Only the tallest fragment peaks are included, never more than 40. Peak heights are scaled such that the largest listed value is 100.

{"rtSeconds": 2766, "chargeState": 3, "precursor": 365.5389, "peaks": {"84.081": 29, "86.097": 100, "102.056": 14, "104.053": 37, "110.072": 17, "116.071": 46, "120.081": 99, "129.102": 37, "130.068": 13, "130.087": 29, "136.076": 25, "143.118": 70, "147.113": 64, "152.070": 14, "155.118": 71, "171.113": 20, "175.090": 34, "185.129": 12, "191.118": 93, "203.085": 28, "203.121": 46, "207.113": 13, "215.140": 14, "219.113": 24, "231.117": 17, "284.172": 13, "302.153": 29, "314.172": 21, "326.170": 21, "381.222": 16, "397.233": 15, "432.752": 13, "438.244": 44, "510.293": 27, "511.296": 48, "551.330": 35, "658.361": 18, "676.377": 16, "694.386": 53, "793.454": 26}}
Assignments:
  84.081 imm K-NH3
  86.097 imm L/I
  104.053 imm M
  110.072 imm H
  129.102 y1-H2O
  130.087 y1-NH3
  143.118 AV-CO internal
  147.113 y1
  171.113 AV internal
  175.090 MA-CO internal
  191.118 y3²⁺
  203.085 MA internal
  203.121 a2
  231.117 b2
  284.172 y2
  302.153 b3
  314.172 AVE(+14.02) internal
  381.222 y3
  397.233 y7²⁺
  432.752 y8²⁺
  438.244 y4
  551.330 y5
  676.377 y6-H2O
  694.386 y6
  793.454 y7
Suggested sequence: VMAVE(+14.02)LGPHK
Confidence in the match: highly likely
Modified residues: methylation on E5; Chemical formula: C49H83N13O13S; Monoisotopic mass: 1093.5954 Da; Error: -0.5 ppm; Matched intensity: 66%; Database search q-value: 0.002; Protein: L-xylulose reductase (DCXR, Q1JP75); Taxon: Bos taurus; Residues the ladder does not order: V1-M2

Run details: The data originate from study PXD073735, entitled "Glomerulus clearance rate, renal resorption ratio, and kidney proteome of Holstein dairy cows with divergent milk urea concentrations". In terms of species, the sample is from Bos taurus. Experimental condition: strain: German Holstein; material: kidney cortex and medulla; medium: total mixed ration, 15% crude protein. Proteins were subjected to digestion with trypsin. MS used: Q Exactive HF.